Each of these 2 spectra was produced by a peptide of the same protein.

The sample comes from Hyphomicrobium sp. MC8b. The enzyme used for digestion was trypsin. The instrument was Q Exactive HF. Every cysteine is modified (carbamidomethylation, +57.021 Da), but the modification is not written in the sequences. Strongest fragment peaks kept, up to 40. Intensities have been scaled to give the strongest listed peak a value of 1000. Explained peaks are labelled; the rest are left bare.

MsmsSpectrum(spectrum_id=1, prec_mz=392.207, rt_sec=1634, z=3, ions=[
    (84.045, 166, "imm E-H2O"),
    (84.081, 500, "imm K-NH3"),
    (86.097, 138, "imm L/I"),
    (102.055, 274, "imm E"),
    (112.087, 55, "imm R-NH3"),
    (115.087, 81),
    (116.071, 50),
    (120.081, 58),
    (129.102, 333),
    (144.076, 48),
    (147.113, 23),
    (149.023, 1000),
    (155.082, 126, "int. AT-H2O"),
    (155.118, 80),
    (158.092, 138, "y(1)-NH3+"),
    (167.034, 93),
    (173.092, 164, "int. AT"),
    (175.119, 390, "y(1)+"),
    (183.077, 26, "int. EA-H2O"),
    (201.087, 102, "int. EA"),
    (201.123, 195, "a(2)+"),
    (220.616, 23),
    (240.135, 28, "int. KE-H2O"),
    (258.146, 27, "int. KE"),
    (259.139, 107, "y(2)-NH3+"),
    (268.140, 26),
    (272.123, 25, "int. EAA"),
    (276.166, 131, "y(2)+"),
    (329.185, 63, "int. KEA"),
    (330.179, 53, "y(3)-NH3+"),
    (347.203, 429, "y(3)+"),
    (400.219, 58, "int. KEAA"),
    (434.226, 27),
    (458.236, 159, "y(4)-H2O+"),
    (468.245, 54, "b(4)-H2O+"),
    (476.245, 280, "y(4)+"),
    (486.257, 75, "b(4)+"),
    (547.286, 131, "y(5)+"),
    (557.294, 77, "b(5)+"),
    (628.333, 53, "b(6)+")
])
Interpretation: DLKEAAAEATR
Confidence in the match: very high
Next best: none close

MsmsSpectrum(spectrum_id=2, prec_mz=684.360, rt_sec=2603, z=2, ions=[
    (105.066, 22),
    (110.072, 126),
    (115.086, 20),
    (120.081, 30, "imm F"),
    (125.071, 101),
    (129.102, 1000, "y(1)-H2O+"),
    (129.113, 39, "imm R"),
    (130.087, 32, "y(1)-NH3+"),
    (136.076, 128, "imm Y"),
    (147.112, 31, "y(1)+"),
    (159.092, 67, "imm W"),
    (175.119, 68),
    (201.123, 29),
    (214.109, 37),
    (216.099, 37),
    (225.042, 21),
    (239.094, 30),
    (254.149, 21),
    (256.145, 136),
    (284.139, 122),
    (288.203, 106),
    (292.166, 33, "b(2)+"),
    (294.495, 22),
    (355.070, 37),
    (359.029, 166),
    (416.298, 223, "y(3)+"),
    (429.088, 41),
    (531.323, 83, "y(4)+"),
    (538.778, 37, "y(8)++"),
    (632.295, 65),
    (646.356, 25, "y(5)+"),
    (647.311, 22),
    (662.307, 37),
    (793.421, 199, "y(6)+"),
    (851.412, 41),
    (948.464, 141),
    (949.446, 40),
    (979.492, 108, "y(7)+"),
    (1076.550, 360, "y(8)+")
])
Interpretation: YKPWFDDLRK
Confidence in the match: very high
Next best: none close

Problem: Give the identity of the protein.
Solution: Oligoendopeptidase F (SAMN04488557_0610, A0A1I7MWQ5, Hyphomicrobium facile).

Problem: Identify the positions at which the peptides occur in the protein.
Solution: DLKEAAAEATR (49-59), YKPWFDDLRK (157-166).

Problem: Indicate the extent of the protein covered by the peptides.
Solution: They cover 21 of 615 residues (3%).